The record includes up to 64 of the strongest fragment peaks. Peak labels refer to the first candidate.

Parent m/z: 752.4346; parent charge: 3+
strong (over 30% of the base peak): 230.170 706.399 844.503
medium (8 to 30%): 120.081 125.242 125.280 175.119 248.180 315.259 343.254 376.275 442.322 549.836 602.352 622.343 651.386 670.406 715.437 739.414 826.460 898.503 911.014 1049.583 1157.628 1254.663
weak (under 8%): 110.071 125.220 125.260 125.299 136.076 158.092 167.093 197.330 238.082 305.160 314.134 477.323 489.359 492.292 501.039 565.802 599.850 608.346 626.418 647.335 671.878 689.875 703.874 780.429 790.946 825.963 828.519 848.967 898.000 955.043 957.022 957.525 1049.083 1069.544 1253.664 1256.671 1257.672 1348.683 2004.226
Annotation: {"844.503": "y8", "706.399": "b10²⁺", "230.170": "tag ion", "175.119": "y1", "715.437": "b4", "602.352": "b3", "911.014": "b15²⁺", "343.254": "b1", "1157.628": "y11", "120.081": "F immonium", "315.259": "a1", "826.460": "b13²⁺ iso1", "549.836": "b7²⁺", "442.322": "b2", "957.525": "y17²⁺ iso1", "305.160": "y2-NH3", "828.519": "b5", "957.022": "y17²⁺", "825.963": "b13²⁺", "314.134": "internal-PTD", "158.092": "y1-NH3", "492.292": "y4"}
Peptide: [+229.1629]-IVC[+57.0215]LLNRPTDPAALGIFR
ID confidence: secure
Mods: a TMT 6/10/11-plex tag on the N-terminus and carbamidomethylation on C3
Formula: C99[13C]4H172N27[15N]O26S
Calculated mass: 2254.2823 Da
Mass error: -0.1 ppm
Bonds covered: 11 of 17
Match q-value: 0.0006
From protein: Vitamin K-dependent gamma-carboxylase (ggcx, A0A8C5AZ48)
Residues: 58-75
Protein's organism: Gadus morhua
Measured neutral mass: 2254.282 Da

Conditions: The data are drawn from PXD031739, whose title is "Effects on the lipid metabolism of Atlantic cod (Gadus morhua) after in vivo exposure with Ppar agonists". The biological source of the sample is Gadus morhua. Cleavage enzyme: trypsin. Mass spectrometer: Q Exactive. Fragmentation method: HCD.